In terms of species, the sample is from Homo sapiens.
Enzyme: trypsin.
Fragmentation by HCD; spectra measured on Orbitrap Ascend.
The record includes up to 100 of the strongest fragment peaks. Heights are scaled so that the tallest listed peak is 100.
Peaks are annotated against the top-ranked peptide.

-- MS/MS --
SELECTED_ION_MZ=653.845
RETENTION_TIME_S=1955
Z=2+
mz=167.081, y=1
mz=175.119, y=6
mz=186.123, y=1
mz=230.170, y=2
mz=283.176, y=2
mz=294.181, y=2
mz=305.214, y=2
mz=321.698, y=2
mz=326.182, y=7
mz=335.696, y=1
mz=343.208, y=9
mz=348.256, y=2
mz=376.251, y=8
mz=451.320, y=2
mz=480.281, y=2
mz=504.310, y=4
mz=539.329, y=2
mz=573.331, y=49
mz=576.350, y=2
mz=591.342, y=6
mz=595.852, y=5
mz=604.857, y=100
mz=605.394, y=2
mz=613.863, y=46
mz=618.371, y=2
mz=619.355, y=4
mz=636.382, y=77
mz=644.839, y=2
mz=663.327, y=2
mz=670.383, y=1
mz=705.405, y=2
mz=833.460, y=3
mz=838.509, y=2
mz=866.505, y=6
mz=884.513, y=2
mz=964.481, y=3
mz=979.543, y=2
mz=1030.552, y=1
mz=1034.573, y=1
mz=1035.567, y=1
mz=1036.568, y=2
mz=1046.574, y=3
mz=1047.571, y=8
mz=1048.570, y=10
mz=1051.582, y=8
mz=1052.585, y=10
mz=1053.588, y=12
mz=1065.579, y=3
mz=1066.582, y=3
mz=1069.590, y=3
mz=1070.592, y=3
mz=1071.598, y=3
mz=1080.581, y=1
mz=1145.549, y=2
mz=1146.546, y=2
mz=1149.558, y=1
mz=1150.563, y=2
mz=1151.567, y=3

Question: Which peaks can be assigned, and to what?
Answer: 175.119 -> y1+ +R, 343.208 -> y3+ +PA, 539.329 -> y5+ +PV, 636.382 -> y6+ +P, 376.251 -> b1+ +(+304.21)-A, 504.310 -> b2+ +Q, 964.481 -> b6+, 326.182 -> y3-NH3+, 619.355 -> y6-NH3+, 705.405 -> y7-H3PO4+, 833.460 -> y8-H3PO4+, 573.331 -> b3-H3PO4+, 670.383 -> b4-H3PO4+, 866.505 -> b6-H3PO4+, 348.256 -> a1+, 604.857 -> precursor-H3PO4++, 644.839 -> precursor-H2O++, 294.181 -> internal-PPV, 305.214 -> intact tag

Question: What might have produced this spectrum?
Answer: (+304.21)-AQS(+79.97)PPVPAR (prob. 99%)

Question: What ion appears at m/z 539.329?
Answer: That's y5+ at m/z 539.329, in other words the last 5 residues (PVPAR), charge 1+.

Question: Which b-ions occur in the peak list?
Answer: b1, b2 and b6.